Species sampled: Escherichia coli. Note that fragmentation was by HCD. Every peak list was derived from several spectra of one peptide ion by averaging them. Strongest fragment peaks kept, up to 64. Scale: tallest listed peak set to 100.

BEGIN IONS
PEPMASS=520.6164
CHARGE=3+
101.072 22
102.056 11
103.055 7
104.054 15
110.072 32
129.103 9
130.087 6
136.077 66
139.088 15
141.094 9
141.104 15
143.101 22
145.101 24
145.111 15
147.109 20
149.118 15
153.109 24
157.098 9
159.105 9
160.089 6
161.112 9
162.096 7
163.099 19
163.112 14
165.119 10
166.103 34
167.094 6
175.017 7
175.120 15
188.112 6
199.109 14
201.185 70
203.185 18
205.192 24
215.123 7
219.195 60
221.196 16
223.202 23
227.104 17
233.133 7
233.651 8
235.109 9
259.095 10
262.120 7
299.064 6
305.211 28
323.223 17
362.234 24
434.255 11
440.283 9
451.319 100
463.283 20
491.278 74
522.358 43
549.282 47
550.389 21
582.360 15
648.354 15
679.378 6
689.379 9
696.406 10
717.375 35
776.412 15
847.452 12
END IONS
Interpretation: (+304.21)-GEPEFNMK(+304.21) (prob. 99%)
Mods: an iTRAQ 8-plex tag on the N-terminus and an iTRAQ 8-plex tag on K8
Bond coverage: 6 of 7
From protein: Protein YhjJ (yhjJ, P37648)
Position in protein: 454-461
Taxon: Escherichia coli
Residues whose order the peaks leave open: P3-E4
Peaks accounted for: 451.319 y1; 582.360 y2; 696.406 y3; 362.234 b1; 491.278 b2; 717.375 b4; 679.378 y3-NH3; 463.283 a2; 689.379 a4; 102.056 imm E; 104.054 imm M; 305.211 whole tag